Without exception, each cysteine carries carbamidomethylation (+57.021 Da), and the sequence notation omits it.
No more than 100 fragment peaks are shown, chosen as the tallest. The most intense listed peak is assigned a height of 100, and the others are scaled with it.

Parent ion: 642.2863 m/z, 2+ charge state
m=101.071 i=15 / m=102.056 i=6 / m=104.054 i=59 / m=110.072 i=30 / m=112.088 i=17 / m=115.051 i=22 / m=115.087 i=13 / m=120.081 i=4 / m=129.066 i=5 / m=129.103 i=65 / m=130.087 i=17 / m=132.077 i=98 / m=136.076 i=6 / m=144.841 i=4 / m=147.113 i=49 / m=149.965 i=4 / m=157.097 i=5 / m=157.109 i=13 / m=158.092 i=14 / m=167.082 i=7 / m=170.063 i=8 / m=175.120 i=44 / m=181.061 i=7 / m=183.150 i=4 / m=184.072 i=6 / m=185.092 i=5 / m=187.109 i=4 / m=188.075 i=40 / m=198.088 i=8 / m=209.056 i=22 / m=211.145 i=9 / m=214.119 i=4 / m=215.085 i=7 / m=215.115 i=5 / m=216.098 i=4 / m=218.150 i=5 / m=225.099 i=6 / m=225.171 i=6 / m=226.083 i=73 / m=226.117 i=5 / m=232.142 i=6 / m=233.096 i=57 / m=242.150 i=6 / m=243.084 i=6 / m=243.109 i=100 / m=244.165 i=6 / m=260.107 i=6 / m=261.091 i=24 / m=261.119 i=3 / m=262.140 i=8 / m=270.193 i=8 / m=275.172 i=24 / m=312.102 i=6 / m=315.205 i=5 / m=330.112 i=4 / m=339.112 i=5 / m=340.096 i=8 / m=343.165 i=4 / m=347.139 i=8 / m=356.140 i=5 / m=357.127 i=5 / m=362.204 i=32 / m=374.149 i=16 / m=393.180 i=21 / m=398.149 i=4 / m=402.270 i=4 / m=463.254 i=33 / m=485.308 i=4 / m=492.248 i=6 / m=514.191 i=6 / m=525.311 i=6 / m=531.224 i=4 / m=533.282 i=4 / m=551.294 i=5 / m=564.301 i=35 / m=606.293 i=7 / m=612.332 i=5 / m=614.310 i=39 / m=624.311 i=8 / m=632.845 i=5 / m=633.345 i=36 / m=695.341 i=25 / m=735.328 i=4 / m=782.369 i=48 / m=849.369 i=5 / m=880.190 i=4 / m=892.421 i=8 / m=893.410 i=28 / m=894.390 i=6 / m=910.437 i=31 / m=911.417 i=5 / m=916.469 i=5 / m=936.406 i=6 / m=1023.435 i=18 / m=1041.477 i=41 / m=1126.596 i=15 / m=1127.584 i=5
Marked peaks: y(1) +K at 147.11 | y(2) +A at 218.15 | y(3) +G at 275.17 | y(4) +S at 362.20 | y(5) +T at 463.25 | y(6) +T at 564.30 | y(7) +M at 695.34 | y(8) +S at 782.37 | y(9) +Q at 910.44 | y(10) +M at 1041.48 | b(2) +NQ at 243.11 | b(3) +M at 374.15 | y(1)-H2O at 129.10 | y(1)-NH3 at 130.09 | y(9)-H2O at 892.42 | y(9)-NH3 at 893.41 | b(2)-H2O at 225.10 | b(2)-NH3 at 226.08 | b(3)-H2O at 356.14 | b(3)-NH3 at 357.13 | a(2) at 215.12 | internal GA at 129.07 | internal QS-H2O at 198.09 | internal MT-H2O at 215.09 | internal QS at 216.10 | internal MT at 233.10 | internal QM at 260.11 | internal MQS at 347.14 | Q immonium at 101.07 | M immonium at 104.05
Proposed peptide: NQMQSMTTSGAK (confidence 99%)
Modifications: none | Share of listed intensity explained: 52% | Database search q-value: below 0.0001 | Order not fixed by the main ion series: N1-Q2

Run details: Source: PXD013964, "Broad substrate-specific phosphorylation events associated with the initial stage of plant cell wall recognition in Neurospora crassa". Sample origin: Neurospora crassa. Sample conditions: strain: FGSC 2489; genotype: wild type; medium: Vogel's salts, pre-grown on 2% sucrose; treatment: cellobiose; dose: 0.5%; time: 2 minute. The protease here was trypsin. Spectrometer: Q Exactive.